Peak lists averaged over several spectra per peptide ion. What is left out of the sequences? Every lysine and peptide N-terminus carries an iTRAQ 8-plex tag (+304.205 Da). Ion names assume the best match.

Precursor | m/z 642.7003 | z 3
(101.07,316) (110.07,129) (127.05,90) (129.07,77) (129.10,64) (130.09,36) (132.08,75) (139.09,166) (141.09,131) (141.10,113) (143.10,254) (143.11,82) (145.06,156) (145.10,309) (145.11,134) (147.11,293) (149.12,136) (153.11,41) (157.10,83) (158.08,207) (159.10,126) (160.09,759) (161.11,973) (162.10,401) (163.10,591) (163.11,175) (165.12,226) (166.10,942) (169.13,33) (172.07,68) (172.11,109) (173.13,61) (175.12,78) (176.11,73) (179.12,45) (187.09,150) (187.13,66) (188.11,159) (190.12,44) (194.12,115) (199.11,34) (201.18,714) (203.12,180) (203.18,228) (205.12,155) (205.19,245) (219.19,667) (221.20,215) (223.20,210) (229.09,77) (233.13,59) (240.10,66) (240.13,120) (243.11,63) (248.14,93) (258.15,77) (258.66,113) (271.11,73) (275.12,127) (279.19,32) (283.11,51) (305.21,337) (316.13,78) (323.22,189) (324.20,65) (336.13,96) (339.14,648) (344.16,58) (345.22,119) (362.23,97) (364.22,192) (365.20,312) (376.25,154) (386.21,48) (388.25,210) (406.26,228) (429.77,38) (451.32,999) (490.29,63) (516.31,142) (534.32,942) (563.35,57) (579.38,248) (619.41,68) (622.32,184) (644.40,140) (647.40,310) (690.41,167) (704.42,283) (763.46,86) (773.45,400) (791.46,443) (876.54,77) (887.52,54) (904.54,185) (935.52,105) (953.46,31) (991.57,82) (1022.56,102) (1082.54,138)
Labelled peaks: {"451.32": "y1+ +K", "579.38": "y2+ +Q", "935.52": "y6+", "1022.56": "y7+ +S", "406.26": "b1+ +T", "534.32": "b2+ +Q", "647.40": "b3+ +I", "704.42": "b4+ +G", "791.46": "b5+ +S", "904.54": "b6+ +L", "991.57": "b7+ +S", "690.41": "y3-NH3+", "516.31": "b2-H2O+", "773.45": "b5-H2O+", "887.52": "b6-NH3+", "619.41": "a3+", "763.46": "a5+", "876.54": "a6+", "229.09": "GGN internal", "240.13": "IGS-H2O internal", "258.15": "IGS internal", "316.13": "SGGN internal", "386.21": "QIGS internal", "101.07": "Q immonium", "305.21": "tag ion"}
Match: TQIGSLSGGNQQK
Assignment confidence: 0.99
Modifications: only the fixed ones
Monoisotopic mass: 1925.0792 Da
Explained intensity: 30%
Species: Escherichia coli

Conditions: The sample comes from Escherichia coli. The method of fragmentation was HCD.